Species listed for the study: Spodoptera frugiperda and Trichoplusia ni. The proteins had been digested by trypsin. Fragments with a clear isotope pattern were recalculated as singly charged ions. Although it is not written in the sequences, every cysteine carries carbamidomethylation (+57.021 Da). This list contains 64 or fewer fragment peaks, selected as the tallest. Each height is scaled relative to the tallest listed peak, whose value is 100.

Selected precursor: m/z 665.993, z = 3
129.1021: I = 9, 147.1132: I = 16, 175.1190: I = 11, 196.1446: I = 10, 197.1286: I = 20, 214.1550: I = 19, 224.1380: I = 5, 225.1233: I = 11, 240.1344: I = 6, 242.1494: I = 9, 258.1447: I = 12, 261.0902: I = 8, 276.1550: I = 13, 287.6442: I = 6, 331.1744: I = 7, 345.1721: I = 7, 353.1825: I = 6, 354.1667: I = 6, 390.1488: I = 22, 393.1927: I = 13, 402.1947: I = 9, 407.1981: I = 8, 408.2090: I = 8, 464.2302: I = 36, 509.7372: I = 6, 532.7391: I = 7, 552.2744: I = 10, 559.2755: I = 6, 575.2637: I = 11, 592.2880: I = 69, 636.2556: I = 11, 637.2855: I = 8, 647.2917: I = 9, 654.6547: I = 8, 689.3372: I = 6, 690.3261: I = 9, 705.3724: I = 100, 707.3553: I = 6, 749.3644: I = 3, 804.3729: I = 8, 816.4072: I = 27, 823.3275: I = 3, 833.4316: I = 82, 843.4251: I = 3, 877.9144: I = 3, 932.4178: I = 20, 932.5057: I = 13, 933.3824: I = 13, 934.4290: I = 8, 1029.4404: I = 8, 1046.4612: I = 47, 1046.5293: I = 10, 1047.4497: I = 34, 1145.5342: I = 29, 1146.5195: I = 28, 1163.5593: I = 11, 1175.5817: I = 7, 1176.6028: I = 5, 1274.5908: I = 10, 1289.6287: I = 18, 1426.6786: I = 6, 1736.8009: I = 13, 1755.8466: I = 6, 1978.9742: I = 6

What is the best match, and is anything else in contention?
QLEQAHNENVQLQASMR [high]

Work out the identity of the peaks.
705.3724 -> y6; 833.4316 -> y7; 592.2880 -> y5; 1046.4612 -> b9-H2O; 464.2302 -> y4; 1047.4497 -> b9-NH3; 1145.5342 -> b10-H2O; 1146.5195 -> b10-NH3; 816.4072 -> y7-NH3; 932.4178 -> b8-H2O; 214.1550 -> a2; 1289.6287 -> y11; 393.1927 -> y3; 1736.8009 -> y15-H2O; 932.5057 -> y8; 175.1190 -> y1; 575.2637 -> y5-NH3; 225.1233 -> b2-NH3; 1163.5593 -> b10; 552.2744 -> b5-H2O; 1274.5908 -> b11-NH3; 1046.5293 -> y9; 242.1494 -> b2; 402.1947 -> b7-H2O(2+); 690.3261 -> b6-NH3; 804.3729 -> b7-NH3; 408.2090 -> y7-H2O(2+); 532.7391 -> b9(2+); 1175.5817 -> y10; 345.1721 -> b6-H2O(2+); 689.3372 -> b6-H2O; 354.1667 -> b3-NH3; 287.6442 -> y5-H2O(2+); 1426.6786 -> y12; 707.3553 -> b6; 224.1380 -> b2-H2O; 877.9144 -> y15(2+); 749.3644 -> y13(2+)

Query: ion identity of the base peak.
The signal at m/z 705.3724 is annotated y6: the last 6 residues (LQASMR), charge 1+.